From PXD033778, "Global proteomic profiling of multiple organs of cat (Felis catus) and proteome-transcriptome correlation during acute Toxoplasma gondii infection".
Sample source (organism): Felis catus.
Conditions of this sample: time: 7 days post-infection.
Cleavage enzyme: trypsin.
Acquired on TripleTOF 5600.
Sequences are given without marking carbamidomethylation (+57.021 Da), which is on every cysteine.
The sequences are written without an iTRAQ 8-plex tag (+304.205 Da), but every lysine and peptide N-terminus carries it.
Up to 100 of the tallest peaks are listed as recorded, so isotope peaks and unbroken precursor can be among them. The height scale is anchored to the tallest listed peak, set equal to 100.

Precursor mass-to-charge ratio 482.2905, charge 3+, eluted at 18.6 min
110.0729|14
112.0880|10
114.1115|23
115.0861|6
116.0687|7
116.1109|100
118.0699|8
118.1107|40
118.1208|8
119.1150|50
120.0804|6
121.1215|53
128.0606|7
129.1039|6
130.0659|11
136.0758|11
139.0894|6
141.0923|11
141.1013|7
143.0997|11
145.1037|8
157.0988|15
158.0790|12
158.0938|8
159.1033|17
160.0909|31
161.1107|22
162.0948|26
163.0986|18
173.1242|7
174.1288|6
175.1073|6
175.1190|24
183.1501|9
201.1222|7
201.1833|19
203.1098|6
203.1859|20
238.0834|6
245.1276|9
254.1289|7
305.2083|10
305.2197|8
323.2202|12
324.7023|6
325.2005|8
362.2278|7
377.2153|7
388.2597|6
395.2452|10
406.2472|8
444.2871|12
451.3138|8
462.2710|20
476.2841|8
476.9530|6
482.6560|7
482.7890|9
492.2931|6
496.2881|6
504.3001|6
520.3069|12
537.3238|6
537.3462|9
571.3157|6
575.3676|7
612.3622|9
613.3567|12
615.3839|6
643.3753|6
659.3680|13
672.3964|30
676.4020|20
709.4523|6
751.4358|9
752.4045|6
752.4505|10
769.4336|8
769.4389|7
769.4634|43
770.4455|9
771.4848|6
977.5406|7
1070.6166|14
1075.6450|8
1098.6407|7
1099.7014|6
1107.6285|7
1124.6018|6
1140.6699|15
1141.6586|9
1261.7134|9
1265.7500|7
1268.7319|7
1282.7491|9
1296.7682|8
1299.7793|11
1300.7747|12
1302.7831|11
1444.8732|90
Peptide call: TNRPPLSLSR (prob. 99%)
Modified residues: only the fixed ones; Formula: C55[13C]7H109N20[15N]O18; Monoisotopic mass: 1443.8465 Da; Matched intensity: 37%; Measured neutral mass: 1443.850 Da; Order not fixed by the main ion series: T1-N2, P5-L6, L8-S9
Assigned peaks: 112.0880 -> imm R-NH3; 114.1115 -> tag reporter; 116.1109 -> tag reporter; 118.1107 -> tag reporter; 118.1208 -> tag reporter; 119.1150 -> tag reporter; 121.1215 -> tag reporter; 158.0938 -> y_1-NH3; 175.1190 -> y_1; 245.1276 -> y_2-NH3; 462.2710 -> y_4; 476.2841 -> p-H2O+++; 492.2931 -> b_6++; 520.3069 -> b_2; 659.3680 -> b_3-NH3; 672.3964 -> y_6; 676.4020 -> b_3; 751.4358 -> y_7-H2O; 769.4634 -> y_7; 1070.6166 -> b_7